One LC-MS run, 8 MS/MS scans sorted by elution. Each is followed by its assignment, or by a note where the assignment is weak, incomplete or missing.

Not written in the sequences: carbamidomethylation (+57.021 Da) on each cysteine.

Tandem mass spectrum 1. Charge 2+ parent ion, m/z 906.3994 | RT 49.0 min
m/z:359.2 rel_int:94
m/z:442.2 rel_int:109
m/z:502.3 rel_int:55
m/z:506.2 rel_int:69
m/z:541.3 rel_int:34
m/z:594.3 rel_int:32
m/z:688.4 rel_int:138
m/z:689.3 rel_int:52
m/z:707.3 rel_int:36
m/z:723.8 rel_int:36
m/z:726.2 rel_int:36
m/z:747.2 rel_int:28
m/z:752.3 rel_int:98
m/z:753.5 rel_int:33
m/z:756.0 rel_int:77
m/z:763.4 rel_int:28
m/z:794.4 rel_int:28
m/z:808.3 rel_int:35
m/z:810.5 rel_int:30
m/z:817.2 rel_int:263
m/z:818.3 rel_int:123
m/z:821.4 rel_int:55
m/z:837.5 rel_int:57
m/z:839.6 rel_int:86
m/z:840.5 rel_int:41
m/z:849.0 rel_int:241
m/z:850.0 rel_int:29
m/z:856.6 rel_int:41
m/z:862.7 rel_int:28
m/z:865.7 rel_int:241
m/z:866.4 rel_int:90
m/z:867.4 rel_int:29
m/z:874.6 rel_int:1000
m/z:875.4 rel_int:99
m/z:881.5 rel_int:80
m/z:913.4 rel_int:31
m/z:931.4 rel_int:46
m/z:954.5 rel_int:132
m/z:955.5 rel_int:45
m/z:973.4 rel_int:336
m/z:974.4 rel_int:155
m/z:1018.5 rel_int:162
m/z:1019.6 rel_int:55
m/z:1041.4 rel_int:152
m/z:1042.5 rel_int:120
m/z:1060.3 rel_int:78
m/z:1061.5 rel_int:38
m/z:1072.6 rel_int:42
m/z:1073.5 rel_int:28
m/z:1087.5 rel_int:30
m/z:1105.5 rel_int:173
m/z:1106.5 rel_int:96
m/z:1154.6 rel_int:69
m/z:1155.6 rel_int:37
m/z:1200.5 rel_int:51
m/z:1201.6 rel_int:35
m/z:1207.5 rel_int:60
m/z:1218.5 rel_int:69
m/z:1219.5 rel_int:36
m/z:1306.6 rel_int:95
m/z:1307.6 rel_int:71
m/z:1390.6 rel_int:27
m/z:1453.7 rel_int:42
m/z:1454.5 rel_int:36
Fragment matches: 359.2 is y3 +PSR, 506.2 is y4 +M[+15.9949], 752.3 is y6 +FV, 881.5 is y7 +E, 1018.5 is y8 +H, 1105.5 is y9 +S, 756.0 is y12++ +YEL, 849.0 is y14++ +GE, 594.3 is b5, 707.3 is b6 +L, 794.4 is b7 +S, 931.4 is b8 +H, 1060.3 is b9 +E, 1207.5 is b10 +F, 1306.6 is b11 +V, 1453.7 is b12 +M[+15.9949], 1087.5 is y9-H2O, 1200.5 is y10-H2O, 913.4 is b8-H2O, 753.5 is y6 isotope, 1019.6 is y8 isotope, 1061.5 is b9 isotope, 1106.5 is y9 isotope, 1307.6 is b11 isotope, 1454.5 is b12 isotope
ID: N[+0.9840]GEYELSHEFVM[+15.9949]PSR - very strong
Taxon: Trypanosoma cruzi
Order not shown by the fragments: G2-E3, Y4-E5, P13-R15

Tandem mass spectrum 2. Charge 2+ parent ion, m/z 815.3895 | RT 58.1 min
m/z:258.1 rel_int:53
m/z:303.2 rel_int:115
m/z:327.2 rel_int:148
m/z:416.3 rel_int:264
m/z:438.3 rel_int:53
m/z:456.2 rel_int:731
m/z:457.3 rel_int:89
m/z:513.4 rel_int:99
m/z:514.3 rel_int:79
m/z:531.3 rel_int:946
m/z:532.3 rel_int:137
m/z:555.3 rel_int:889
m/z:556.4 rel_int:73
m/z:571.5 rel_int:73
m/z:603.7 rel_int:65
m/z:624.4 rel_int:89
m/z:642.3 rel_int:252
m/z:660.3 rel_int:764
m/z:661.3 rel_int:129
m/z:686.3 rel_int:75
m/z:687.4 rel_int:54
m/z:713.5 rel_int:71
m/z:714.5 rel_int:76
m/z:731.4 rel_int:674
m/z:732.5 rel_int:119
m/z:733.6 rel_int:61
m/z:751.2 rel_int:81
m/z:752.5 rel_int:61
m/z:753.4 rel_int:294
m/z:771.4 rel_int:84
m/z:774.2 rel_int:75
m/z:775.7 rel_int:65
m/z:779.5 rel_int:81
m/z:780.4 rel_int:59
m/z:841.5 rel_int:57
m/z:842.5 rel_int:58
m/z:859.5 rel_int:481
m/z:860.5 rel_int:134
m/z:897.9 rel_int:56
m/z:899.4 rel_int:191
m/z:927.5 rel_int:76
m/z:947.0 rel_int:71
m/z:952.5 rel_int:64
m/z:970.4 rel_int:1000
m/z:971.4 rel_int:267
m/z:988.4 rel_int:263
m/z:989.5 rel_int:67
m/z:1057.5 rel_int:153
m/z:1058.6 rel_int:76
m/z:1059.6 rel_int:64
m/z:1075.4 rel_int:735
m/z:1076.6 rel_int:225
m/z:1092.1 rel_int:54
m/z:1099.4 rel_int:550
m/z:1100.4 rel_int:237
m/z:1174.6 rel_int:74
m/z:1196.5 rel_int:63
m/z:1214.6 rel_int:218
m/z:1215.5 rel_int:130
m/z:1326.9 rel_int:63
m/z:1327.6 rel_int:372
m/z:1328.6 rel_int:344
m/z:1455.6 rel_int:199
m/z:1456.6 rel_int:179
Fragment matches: 303.2 is y2 +QR, 416.3 is y3 +L, 531.3 is y4 +D, 660.3 is y5 +E, 731.4 is y6 +A, 859.5 is y7 +Q, 988.4 is y8 +E, 1075.4 is y9 +S, 1174.6 is y10 +V, 327.2 is b3 +[+27.9949]-GLQ, 456.2 is b4 +E, 555.3 is b5 +V, 642.3 is b6 +S, 771.4 is b7 +E, 899.4 is b8 +Q, 970.4 is b9 +A, 1099.4 is b10 +E, 1214.6 is b11 +D, 1327.6 is b12 +L, 1455.6 is b13 +Q, 713.5 is y6-H2O, 714.5 is y6-NH3, 841.5 is y7-H2O, 842.5 is y7-NH3, 1057.5 is y9-H2O, 438.3 is b4-H2O, 624.4 is b6-H2O, 753.4 is b7-H2O, 952.5 is b9-H2O, 1196.5 is b11-H2O, 457.3 is b4 isotope, 532.3 is y4 isotope, 556.4 is b5 isotope, 661.3 is y5 isotope, 732.5 is y6 isotope, 860.5 is y7 isotope, 971.4 is b9 isotope, 989.5 is y8 isotope, 1058.6 is y9-H2O isotope, 1076.6 is y9 isotope, 1100.4 is b10 isotope, 1215.5 is b11 isotope, 1328.6 is b12 isotope, 1456.6 is b13 isotope
ID: [+27.9949]-GLQEVSEQAEDLQR - strong
Order not shown by the fragments: G1-Q3

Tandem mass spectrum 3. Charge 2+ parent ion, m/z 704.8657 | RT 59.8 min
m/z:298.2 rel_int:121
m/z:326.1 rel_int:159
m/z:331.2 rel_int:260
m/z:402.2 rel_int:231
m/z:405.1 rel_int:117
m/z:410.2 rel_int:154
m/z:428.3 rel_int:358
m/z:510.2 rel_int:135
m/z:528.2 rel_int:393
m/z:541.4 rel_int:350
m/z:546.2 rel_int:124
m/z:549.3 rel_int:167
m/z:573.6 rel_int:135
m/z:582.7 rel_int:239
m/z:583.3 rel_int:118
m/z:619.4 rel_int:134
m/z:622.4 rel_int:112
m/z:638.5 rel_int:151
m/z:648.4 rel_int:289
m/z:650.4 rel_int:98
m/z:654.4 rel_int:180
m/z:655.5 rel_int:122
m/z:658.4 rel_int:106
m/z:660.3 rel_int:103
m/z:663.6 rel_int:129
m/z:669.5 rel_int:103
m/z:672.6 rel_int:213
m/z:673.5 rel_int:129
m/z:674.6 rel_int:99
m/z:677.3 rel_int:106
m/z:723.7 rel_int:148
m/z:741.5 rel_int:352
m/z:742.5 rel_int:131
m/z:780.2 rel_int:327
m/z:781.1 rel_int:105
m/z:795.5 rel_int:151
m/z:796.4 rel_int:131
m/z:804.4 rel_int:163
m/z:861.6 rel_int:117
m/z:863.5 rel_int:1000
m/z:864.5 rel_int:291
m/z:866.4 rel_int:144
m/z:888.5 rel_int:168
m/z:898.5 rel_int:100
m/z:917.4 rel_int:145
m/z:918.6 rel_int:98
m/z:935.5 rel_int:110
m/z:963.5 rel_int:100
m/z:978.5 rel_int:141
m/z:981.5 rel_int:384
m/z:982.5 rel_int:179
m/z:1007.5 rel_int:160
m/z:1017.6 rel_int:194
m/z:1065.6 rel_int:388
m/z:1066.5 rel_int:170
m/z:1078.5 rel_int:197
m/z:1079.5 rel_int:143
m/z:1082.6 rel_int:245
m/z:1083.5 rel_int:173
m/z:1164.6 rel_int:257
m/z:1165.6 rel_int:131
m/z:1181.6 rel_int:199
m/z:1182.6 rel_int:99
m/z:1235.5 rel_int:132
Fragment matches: 331.2 is y3 +SPK, 428.3 is y4 +P, 541.4 is y5 +I, 654.4 is y6 +I, 741.5 is y7 +S, 888.5 is y8 +F, 1017.6 is y9 +T[+27.9949], 1164.6 is y10 +M[+15.9949], 648.4 is y11++ +M, 981.5 is b8, 1078.5 is b9 +P, 963.5 is b8-H2O, 742.5 is y7 isotope, 982.5 is b8 isotope, 1079.5 is b9 isotope
ID: IMM[+15.9949]T[+27.9949]FSIIPSPK - strong
Order not shown by the fragments: S10-K12

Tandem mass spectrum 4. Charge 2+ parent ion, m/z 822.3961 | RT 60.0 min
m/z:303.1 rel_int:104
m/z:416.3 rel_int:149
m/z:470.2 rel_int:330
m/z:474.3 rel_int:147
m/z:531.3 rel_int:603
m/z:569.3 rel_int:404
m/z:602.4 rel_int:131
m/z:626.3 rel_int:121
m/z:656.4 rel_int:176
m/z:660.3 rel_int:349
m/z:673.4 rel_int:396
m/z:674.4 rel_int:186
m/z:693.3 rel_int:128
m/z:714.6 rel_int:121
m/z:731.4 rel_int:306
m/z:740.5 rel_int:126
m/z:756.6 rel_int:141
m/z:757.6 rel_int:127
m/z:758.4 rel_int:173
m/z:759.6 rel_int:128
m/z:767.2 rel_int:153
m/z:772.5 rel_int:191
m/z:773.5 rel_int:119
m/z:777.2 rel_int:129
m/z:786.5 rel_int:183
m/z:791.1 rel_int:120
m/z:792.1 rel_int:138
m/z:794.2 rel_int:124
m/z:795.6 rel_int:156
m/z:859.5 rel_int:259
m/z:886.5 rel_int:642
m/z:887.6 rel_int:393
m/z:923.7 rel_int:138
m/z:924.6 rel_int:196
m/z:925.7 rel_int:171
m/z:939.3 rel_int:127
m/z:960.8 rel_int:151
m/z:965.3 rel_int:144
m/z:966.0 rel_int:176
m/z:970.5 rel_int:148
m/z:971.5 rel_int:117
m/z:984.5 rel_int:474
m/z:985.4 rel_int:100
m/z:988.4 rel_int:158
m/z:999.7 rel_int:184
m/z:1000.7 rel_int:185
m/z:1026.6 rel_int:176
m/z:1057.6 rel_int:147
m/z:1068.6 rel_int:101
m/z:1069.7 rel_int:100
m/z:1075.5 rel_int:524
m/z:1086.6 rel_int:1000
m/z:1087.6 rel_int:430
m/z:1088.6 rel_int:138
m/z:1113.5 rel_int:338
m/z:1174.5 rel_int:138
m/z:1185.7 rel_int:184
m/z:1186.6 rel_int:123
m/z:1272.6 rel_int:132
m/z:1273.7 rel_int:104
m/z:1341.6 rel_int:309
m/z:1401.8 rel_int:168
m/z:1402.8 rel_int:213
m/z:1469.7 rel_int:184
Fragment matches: 303.1 is y2 +QR, 416.3 is y3 +L, 531.3 is y4 +D, 660.3 is y5 +E, 731.4 is y6 +A, 859.5 is y7 +Q, 988.4 is y8 +E, 1075.5 is y9 +S, 1174.5 is y10 +V, 470.2 is b4, 569.3 is b5 +V, 656.4 is b6 +S, 984.5 is b9 +EQA, 1113.5 is b10 +E, 1341.6 is b12 +DL, 1469.7 is b13 +Q, 985.4 is b9 isotope
ID: [+27.9949]-ALQEVSEQAEDLQR - strong
Taxon: Trypanosoma cruzi
Order not shown by the fragments: A1-E4

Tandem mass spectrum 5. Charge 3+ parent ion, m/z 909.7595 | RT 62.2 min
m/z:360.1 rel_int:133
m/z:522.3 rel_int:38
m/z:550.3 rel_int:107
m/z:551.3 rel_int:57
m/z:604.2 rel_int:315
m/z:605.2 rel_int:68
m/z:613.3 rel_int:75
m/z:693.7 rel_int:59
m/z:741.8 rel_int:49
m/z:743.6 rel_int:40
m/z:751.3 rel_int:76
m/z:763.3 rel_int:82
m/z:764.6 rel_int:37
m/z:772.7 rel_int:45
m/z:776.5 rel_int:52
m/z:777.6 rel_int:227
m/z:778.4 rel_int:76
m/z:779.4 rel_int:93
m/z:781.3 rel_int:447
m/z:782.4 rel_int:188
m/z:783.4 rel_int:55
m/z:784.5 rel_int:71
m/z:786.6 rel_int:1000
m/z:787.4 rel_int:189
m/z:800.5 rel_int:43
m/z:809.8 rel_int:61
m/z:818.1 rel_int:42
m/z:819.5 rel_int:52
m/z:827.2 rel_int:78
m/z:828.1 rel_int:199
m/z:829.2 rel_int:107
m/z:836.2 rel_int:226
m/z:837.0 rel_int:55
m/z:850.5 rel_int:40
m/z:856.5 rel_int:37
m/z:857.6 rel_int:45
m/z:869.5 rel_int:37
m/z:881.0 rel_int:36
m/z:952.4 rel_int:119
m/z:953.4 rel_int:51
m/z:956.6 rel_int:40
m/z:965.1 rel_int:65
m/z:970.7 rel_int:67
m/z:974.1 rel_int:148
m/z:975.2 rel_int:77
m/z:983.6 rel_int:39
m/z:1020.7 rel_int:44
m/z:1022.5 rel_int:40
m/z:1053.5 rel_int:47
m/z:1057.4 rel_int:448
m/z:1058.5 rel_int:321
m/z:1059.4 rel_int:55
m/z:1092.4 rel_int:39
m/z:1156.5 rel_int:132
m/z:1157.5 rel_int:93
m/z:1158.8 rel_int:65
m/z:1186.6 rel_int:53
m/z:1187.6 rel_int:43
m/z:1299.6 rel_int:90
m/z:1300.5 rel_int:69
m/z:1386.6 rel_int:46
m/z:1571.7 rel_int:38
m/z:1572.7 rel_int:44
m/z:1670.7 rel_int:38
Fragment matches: 613.3 is y5, 781.3 is y7 +PA, 1156.5 is y10 +VFE, 784.5 is b6, 1186.6 is b10, 1299.6 is b11 +I, 1386.6 is b12 +S, 693.7 is b12++, 1571.7 is b14 +NA, 786.6 is b14++, 974.1 is b17++ +VFE, 1022.5 is b18++ +P, 763.3 is y7-H2O, 952.4 is b8-H2O, 741.8 is b13-H2O++, 777.6 is b14-H2O++, 836.2 is y15++ or b15++, 1057.4 is y9 or b9, 782.4 is y7 isotope, 1187.6 is b10 isotope, 1300.5 is b11 isotope, 1572.7 is b14 isotope
ID: [+42.0106]-AYHEQLSVSEISNAVFEPASMM[+15.9949]TK - weak or [+42.0106]-AYHEQLSVSEISNAVFEPASM[+15.9949]MTK - weak

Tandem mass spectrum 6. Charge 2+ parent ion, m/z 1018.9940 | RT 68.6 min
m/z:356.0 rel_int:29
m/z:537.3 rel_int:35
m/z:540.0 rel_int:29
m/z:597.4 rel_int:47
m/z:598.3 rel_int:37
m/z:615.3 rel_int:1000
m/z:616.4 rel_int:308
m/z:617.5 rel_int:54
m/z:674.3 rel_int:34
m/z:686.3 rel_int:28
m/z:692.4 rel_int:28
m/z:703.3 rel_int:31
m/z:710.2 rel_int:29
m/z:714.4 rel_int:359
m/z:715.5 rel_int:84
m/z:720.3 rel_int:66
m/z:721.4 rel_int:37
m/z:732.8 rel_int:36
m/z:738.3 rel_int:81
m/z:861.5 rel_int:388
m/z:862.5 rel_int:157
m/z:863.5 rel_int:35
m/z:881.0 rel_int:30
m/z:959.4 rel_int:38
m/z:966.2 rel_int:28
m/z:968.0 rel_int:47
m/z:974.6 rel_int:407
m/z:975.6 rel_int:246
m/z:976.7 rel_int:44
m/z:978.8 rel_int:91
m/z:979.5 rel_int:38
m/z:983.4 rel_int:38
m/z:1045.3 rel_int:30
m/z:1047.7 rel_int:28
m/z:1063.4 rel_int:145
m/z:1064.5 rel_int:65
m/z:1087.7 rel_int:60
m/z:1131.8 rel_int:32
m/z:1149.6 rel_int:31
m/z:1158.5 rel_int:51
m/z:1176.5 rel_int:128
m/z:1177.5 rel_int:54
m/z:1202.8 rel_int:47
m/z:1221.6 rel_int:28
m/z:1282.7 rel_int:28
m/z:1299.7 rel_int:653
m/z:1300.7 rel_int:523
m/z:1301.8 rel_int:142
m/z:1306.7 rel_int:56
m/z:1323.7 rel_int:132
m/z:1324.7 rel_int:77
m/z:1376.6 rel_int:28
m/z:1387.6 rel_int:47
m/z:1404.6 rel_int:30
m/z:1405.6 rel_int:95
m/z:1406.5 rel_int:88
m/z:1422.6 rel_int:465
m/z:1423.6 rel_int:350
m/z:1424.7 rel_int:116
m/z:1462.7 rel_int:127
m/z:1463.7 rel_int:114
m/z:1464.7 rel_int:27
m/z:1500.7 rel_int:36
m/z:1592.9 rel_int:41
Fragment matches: 615.3 is y5, 714.4 is y6 +V, 861.5 is y7 +F, 974.6 is y8 +L, 1087.7 is y9 +I, 1202.8 is y10 +D, 1299.7 is y11 +P, 1462.7 is y12 +Y, 738.3 is b6, 1063.4 is b9 +PDI, 1176.5 is b10 +L, 1323.7 is b11 +F, 1422.6 is b12 +V, 597.4 is y5-H2O, 1282.7 is y11-NH3, 720.3 is b6-H2O, 1045.3 is b9-H2O, 1158.5 is b10-H2O, 1404.6 is b12-H2O, 1405.6 is b12-NH3, 710.2 is a6, 616.4 is y5 isotope, 715.5 is y6 isotope, 862.5 is y7 isotope, 1064.5 is b9 isotope, 1177.5 is b10 isotope, 1300.7 is y11 isotope, 1324.7 is b11 isotope, 1406.5 is b12-NH3 isotope, 1423.6 is b12 isotope, 1463.7 is y12 isotope
ID: SNS[+27.9949]EEYPDILFVPTLER - weak or S[+27.9949]NSEEYPDILFVPTLER - very weak or [+27.9949]-SNSEEYPDILFVPTLER - very weak

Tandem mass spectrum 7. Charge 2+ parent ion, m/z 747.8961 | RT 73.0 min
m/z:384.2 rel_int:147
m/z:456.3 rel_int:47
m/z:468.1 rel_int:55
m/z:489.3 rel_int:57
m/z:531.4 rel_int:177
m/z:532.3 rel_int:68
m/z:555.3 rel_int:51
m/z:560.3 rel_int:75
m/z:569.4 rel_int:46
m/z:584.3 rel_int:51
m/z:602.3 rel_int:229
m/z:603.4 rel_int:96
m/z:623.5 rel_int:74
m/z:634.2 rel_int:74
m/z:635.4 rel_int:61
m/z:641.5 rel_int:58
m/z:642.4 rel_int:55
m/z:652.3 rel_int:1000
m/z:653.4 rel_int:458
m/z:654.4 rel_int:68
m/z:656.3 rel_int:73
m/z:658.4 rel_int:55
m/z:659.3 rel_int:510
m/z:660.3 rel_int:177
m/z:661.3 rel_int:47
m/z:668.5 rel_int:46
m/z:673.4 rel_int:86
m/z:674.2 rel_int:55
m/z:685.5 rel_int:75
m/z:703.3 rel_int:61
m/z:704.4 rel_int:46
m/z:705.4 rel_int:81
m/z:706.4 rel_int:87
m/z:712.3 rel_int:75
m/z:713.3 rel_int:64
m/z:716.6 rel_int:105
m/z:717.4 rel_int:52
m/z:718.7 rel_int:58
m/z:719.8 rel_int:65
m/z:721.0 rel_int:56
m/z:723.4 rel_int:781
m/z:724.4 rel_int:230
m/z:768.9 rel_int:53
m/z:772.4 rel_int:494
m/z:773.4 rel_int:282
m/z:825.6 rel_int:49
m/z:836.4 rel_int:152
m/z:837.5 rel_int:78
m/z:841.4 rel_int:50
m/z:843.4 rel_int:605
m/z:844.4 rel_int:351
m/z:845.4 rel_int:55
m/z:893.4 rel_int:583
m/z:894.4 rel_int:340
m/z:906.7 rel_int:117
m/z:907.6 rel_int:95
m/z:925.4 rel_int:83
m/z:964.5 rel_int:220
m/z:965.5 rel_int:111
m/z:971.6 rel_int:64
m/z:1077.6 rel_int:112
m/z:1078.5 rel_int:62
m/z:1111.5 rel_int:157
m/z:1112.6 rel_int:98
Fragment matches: 468.1 is y4, 555.3 is y5 +S, 652.3 is y6 +P, 723.4 is y7 +A, 836.4 is y8 +L, 893.4 is y9 +G, 964.5 is y10 +A, 1111.5 is y11 +F, 384.2 is b3 +[+42.0106]-VLE, 531.4 is b4 +F, 602.3 is b5 +A, 659.3 is b6 +G, 772.4 is b7 +L, 843.4 is b8 +A, 634.2 is y6-H2O, 705.4 is y7-H2O, 584.3 is b5-H2O, 532.3 is b4 isotope, 603.4 is b5 isotope, 653.4 is y6 isotope, 660.3 is b6 isotope, 724.4 is y7 isotope, 773.4 is b7 isotope, 837.5 is y8 isotope, 844.4 is b8 isotope, 894.4 is y9 isotope, 965.5 is y10 isotope, 1112.6 is y11 isotope
ID: [+42.0106]-VLEFAGLAPSGTYK - strong
Taxon: Trypanosoma cruzi
Order not shown by the fragments: V1-E3, G11-K14

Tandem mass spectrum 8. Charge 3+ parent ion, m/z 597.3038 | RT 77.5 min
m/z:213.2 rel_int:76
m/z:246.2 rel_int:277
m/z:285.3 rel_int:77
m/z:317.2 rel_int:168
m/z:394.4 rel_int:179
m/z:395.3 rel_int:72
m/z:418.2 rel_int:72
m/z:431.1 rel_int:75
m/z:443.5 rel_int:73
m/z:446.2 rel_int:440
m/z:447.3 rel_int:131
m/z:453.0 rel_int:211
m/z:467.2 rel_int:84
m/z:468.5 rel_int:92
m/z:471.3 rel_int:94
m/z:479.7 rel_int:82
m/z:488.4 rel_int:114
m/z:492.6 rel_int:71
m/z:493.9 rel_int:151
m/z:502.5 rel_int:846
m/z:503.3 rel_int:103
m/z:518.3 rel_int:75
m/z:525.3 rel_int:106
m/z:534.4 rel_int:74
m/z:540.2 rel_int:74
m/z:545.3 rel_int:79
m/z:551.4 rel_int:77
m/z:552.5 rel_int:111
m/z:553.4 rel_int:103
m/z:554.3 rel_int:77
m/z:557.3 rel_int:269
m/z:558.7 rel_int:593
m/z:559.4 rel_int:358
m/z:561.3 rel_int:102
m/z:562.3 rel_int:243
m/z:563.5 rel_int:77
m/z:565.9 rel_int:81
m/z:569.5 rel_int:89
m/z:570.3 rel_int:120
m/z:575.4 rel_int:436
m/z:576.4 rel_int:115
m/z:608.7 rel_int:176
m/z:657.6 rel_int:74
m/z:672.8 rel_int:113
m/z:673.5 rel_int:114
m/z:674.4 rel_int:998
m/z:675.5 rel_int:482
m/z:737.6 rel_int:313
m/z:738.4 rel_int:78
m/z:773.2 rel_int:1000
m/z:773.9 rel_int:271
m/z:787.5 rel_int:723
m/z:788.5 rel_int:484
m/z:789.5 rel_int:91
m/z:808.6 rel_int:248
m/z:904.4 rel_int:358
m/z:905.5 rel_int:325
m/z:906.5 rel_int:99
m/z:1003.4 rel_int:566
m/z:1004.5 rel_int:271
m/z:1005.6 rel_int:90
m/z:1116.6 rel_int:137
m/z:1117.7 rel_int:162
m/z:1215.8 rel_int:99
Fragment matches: 246.2 is y2 +AR, 317.2 is y3 +A, 446.2 is y4 +E, 575.4 is y5 +E, 674.4 is y6 +V, 787.5 is y7 +L, 394.4 is y7++, 418.2 is b3 +[+42.0106]-LFD, 562.3 is b5 +SG, 904.4 is b8 +LND, 453.0 is b8++, 1003.4 is b9 +V, 502.5 is b9++, 1116.6 is b10 +L, 608.7 is b11++ +V, 672.8 is b12++ +E, 737.6 is b13++ +E, 773.2 is b14++ +A, 808.6 is b15++ +A, 557.3 is y5-H2O, 285.3 is b2-H2O, 545.3 is b5-NH3, 558.7 is b10++ or y10++, 447.3 is y4 isotope, 563.5 is b5 isotope, 576.4 is y5 isotope, 675.5 is y6 isotope, 1004.5 is b9 isotope
ID: [+42.0106]-LFDSGLNDVLVEEAAR - strong
Taxon: Trypanosoma cruzi
Order not shown by the fragments: L1-D3, S4-G5, L6-D8

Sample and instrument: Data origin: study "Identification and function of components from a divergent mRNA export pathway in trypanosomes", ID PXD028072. The sample analysed here came from Trypanosoma cruzi Dm28c. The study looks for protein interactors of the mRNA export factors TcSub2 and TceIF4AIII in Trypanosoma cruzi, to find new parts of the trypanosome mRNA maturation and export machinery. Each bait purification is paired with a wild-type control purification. Conditions of this sample: strain: Dm28c; genotype: wild type. Proteins were proteolysed with trypsin. Acquired on LTQ Orbitrap XL ETD. Low-resolution MS/MS; allow 0.5 m/z on fragment masses.